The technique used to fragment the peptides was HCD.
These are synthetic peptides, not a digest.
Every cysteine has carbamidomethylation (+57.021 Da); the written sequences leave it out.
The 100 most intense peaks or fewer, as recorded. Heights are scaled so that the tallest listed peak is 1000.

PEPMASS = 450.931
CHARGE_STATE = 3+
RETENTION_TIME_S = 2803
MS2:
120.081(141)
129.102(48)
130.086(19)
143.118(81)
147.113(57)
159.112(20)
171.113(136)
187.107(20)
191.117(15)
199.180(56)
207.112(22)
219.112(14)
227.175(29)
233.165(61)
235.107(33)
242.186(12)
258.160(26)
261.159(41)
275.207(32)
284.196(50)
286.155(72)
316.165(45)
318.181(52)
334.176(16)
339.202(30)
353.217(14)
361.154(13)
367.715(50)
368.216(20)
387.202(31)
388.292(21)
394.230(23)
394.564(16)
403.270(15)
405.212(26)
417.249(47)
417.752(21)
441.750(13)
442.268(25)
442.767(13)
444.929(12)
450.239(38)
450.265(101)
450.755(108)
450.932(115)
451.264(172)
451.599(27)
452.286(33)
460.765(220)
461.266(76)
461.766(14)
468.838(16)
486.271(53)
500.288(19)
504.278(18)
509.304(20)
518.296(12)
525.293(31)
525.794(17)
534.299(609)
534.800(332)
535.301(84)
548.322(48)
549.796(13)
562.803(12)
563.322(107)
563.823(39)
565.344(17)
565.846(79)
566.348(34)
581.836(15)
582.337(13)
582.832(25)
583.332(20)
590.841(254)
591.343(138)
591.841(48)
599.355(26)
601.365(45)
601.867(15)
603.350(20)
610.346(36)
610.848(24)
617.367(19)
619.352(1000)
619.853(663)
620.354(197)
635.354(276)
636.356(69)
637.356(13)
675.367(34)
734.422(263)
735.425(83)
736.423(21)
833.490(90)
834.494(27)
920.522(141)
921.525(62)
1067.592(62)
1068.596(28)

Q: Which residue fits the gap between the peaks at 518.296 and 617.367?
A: The peaks are 99.071 apart, matching valine (V) with residue mass 99.068.

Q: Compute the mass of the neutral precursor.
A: A neutral mass of 1349.771 Da follows from (m/z − 1.00728) × 3.

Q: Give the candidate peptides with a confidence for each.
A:
1) LGIFSVVSCLKK - 99%

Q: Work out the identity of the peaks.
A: 147.113 is y1 +K | 275.207 is y2 +K | 388.292 is y3 +L | 548.322 is y4 +C | 635.354 is y5 +S | 318.181 is y5^2 | 734.422 is y6 +V | 367.715 is y6^2 | 833.490 is y7 +V | 417.249 is y7^2 | 920.522 is y8 +S | 460.765 is y8^2 | 1067.592 is y9 +F | 534.299 is y9^2 | 590.841 is y10^2 +I | 394.230 is y10^3 | 619.352 is y11^2 +G | 171.113 is b2 +LG | 284.196 is b3 +I | 518.296 is b5 +FS | 617.367 is b6 +V | 129.102 is y1-H2O | 130.086 is y1-NH3 | 525.293 is y9-H2O^2 | 581.836 is y10-H2O^2 | 610.346 is y11-H2O^2 | 500.288 is b5-H2O | 599.355 is b6-H2O | 143.118 is a2 | 444.929 is precursor-H2O^3 | 450.932 is precursor^3 | 159.112 is internal SV-CO | 187.107 is internal SV | 207.112 is internal FS-CO | 233.165 is internal IF-CO | 235.107 is internal FS | 242.186 is internal LK | 261.159 is internal IF | 316.165 is internal FSV-H2O | 334.176 is internal FSV | 361.154 is internal SCL | 405.212 is internal GIFS | 120.081 is F immonium | 368.216 is y6^2 iso1 | 394.564 is y10^3 iso1 | 417.752 is y7^2 iso1 | 451.264 is precursor^3 iso1 | 451.599 is precursor^3 iso2 | 461.266 is y8^2 iso1 | 461.766 is y8^2 iso2 | 525.794 is y9-H2O^2 iso1 | 534.800 is y9^2 iso1 | 535.301 is y9^2 iso2 | 582.337 is y10-H2O^2 iso1 | 591.343 is y10^2 iso1 | 591.841 is y10^2 iso2 | 610.848 is y11-H2O^2 iso1 | 619.853 is y11^2 iso1 | 620.354 is y11^2 iso2 | 636.356 is y5 iso1 | 637.356 is y5 iso2 | 735.425 is y6 iso1 | 736.423 is y6 iso2 | 834.494 is y7 iso1 | 921.525 is y8 iso1 | 1068.596 is y9 iso1